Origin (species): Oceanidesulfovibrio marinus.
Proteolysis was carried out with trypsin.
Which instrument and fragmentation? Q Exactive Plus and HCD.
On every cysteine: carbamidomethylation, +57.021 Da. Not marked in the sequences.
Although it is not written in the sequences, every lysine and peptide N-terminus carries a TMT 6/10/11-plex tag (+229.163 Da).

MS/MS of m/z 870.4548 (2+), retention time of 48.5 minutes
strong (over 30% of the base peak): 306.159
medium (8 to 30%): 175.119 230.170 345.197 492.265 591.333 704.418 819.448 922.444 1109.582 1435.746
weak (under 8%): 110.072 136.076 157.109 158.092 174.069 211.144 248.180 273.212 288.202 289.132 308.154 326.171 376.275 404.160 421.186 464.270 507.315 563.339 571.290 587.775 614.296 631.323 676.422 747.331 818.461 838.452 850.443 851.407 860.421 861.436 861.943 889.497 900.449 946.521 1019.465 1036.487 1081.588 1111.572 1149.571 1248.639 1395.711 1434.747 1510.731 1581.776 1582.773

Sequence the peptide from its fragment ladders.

Precursor neutral mass is 1738.895 Da (m/z 870.4548, charge state 2+).

For the y series, read from the C-terminus and start from water plus a proton (19.018):
y1 175.119: +156.101 = R
y2 306.159: +131.040 = M
y3 421.186: +115.027 = D
y5 631.323: +210.137 = a gap (could be L/I + P, in either order)
y7 851.407: +220.084 = a gap (could be G + Y, in either order)
y8 922.444: +71.037 = A
y9 1036.487: +114.043 = N
y10 1149.571: +113.084 = L/I
y11 1248.639: +99.068 = V
y12 1395.711: +147.072 = F
From the last y ion to the whole peptide (MH+): 344.19 = D with the terminal +229.16

Reading the b ions from the N-terminus, with a proton (1.007) as the start:
b1 345.197: +344.190 = D with the terminal +229.16
b2 492.265: +147.068 = F
b3 591.333: +99.068 = V
b4 704.418: +113.085 = L/I
b5 818.461: +114.043 = N
b6 889.497: +71.036 = A
b7 946.521: +57.024 = G
b8 1109.582: +163.061 = Y
b? 1434.747: +325.165 = an unassigned stretch
Last b -> MH+ - H2O (whole peptide): 287.14 = a gap (could be M + R, or T + W, in either order)

Together the steps give DFVLNAGY(210.137 Da)DMR, with each open stretch written as its mass. Each L may be isoleucine.

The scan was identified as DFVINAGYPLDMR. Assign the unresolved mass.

PL accounts for the 210.137 gap (calc. 210.137).
The whole peptide comes to 1738.892 Da, against 1738.895 measured.

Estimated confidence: confident, 99%
Assigned peaks:
y1	175.12
y2	306.16
y3	421.19
y5	631.32
y7	851.41
y8	922.44
y9	1036.49
y10	1149.57
y11	1248.64
y12	1395.71
b1	345.20
b2	492.27
b3	591.33
b4	704.42
b5	818.46
b6	889.50
b7	946.52
b8	1109.58
b11	1434.75
y1-H2O	157.11
y1-NH3	158.09
y2-NH3	289.13
y3-NH3	404.16
y5-NH3	614.30
y9-NH3	1019.47
a2	464.27
a3	563.34
a4	676.42
a8	1081.59
precursor-NH3++	861.94
internal-PL	211.14
internal-PLD	326.17
imm Y	136.08
intact tag	230.17
b11 iso1	1435.75